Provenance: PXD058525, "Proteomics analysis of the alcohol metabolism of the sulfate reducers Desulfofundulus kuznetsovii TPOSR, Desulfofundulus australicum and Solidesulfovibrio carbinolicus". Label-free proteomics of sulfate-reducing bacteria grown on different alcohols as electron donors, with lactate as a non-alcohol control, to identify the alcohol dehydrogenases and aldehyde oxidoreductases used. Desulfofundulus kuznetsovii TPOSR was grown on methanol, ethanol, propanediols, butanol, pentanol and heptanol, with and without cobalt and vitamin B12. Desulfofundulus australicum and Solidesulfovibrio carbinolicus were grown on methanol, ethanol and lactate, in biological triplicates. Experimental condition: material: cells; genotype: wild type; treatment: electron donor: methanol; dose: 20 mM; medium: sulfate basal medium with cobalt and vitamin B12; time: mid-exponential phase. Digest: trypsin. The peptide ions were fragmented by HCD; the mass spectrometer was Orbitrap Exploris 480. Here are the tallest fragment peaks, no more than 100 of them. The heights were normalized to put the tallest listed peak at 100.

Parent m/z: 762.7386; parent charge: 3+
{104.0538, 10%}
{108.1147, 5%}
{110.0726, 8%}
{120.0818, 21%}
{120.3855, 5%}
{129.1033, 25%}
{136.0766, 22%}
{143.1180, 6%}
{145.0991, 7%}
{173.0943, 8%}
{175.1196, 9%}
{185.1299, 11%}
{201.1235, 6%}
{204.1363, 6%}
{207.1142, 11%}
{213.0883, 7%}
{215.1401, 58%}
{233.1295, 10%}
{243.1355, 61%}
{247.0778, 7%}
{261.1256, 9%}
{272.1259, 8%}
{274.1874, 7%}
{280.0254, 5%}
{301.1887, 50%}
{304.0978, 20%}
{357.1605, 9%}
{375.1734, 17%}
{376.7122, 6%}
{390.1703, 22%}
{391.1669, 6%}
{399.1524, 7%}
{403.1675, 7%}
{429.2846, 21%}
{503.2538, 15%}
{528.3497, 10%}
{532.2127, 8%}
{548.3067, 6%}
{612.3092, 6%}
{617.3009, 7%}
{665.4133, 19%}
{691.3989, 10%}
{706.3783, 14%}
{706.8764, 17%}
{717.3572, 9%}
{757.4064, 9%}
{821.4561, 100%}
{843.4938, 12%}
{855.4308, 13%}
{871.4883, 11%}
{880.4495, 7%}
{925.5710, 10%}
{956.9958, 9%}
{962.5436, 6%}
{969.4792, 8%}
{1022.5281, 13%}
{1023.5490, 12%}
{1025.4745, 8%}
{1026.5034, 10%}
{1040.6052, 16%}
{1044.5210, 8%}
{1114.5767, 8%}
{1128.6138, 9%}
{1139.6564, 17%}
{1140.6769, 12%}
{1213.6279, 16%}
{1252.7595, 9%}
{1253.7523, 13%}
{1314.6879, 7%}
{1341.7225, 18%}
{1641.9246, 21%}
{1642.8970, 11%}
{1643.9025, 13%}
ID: IEMDGVPYEIVDFLHVKPGK [0.99]
PTMs: none
Formula: C106H164N24O30S
Monoisotopic mass: 2285.1766 Da
Error: +7.6 ppm
Bonds covered: 13 of 19
Source protein: Elongation factor P (efp, A0A4V0YQX5)
Residues: 13-32
Neutral mass: 2285.194 Da
Annotated peaks: 204.1363 (y2), 301.1887 (y3), 429.2846 (y4), 528.3497 (y5), 665.4133 (y6), 925.5710 (y8), 1040.6052 (y9), 1139.6564 (y10), 1252.7595 (y11), 691.3989 (y12²⁺), 1641.9246 (y14), 821.4561 (y14²⁺), 956.9958 (y17²⁺), 1022.5281 (y18²⁺), 243.1355 (b2), 129.1033 (y1-H2O), 1023.5490 (y9-NH3), 215.1401 (a2), 233.1295 (internal PY-CO), 247.0778 (internal MD), 261.1256 (internal PY), 272.1259 (internal DGV), 304.0978 (internal MDG), 390.1703 (internal PYE), 403.1675 (internal MDGV), 503.2538 (internal PYEI), 104.0538 (Imm-M), 110.0726 (Imm-H), 120.0818 (Imm-F), 136.0766 (Imm-Y), 1253.7523 (y11 iso1)